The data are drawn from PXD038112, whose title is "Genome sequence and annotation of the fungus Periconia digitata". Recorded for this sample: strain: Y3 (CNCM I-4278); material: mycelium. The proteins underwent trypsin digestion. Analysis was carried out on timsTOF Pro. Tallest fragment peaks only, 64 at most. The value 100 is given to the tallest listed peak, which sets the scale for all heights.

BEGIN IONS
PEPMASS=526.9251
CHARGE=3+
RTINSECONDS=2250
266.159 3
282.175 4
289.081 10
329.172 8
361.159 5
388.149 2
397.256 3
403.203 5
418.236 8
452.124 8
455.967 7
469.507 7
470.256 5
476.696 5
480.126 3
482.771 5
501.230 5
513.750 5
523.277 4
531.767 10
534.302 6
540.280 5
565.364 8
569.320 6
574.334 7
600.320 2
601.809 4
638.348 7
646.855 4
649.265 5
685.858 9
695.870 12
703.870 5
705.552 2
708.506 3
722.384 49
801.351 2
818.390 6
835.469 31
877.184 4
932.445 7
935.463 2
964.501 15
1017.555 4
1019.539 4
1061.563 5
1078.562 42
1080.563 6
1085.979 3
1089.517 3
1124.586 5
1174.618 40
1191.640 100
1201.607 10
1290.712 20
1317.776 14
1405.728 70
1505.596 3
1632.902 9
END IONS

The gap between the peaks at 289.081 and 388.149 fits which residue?
They sit 99.068 apart, and that matches valine (V) (residue mass 99.068).

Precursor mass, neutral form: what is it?
(m/z − 1.00728) × 3 = 1577.753 Da.

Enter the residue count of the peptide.
The peptide has 13 residues.

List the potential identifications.
* [+42.0106]-MDVLNELSTHLHK	0.90

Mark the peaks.
1191.64  y(10)
1405.73  y(12)
722.38  y(6)
1078.56  y(9)
1174.62  y(10)-NH3
835.47  y(7)
1290.71  y(11)
964.50  y(8)
289.08  b(2)
418.24  y(7)^2
534.30  y(4)
482.77  y(8)^2
470.26  internal-LNEL
501.23  b(4)
266.16  y(2)-H2O
397.26  y(3)
388.15  b(3)

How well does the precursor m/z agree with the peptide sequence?
Compared with the calculated m/z (526.9363), the error amounts to -21.3 ppm.

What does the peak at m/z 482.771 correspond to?
That peak, m/z 482.771, is y(8)^2: the last 8 residues (ELSTHLHK), charge 2+.

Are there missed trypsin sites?
No missed sites.